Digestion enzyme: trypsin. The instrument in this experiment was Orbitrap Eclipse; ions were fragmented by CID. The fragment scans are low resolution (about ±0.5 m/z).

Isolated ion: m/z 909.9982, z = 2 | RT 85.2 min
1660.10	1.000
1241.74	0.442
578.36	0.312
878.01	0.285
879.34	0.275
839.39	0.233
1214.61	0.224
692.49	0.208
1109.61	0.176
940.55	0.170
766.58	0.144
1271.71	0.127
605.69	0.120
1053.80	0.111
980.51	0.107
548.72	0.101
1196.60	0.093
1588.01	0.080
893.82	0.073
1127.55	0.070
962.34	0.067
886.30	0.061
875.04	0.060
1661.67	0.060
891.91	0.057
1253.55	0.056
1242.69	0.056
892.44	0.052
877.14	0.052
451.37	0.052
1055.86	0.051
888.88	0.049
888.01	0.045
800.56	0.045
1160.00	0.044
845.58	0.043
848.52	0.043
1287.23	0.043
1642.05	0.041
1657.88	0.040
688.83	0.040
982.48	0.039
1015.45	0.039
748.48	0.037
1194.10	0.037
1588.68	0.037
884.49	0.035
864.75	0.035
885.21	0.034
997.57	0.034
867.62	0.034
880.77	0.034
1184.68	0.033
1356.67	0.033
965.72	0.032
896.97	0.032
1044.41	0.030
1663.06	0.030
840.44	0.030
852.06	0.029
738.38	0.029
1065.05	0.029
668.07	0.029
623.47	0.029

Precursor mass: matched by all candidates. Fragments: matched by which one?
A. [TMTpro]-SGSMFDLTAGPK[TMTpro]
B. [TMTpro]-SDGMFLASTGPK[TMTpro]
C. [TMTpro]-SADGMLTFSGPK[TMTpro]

Which one? C, [TMTpro]-SADGMLTFSGPK[TMTpro].

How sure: firm
Ion assignments: {"1241.74": "y9", "578.36": "b3", "879.34": "b6", "839.39": "y5", "1214.61": "b9", "692.49": "y4", "1109.61": "b8-H2O", "940.55": "y6", "766.58": "b5", "1271.71": "b10", "605.69": "y3", "1053.80": "y7", "980.51": "b7", "1196.60": "b9-H2O", "1127.55": "b8", "1253.55": "b10-H2O", "1242.69": "y9 iso1", "451.37": "y1", "748.48": "b5-H2O", "1184.68": "y8", "1356.67": "y10", "840.44": "y5 iso1", "738.38": "a5"}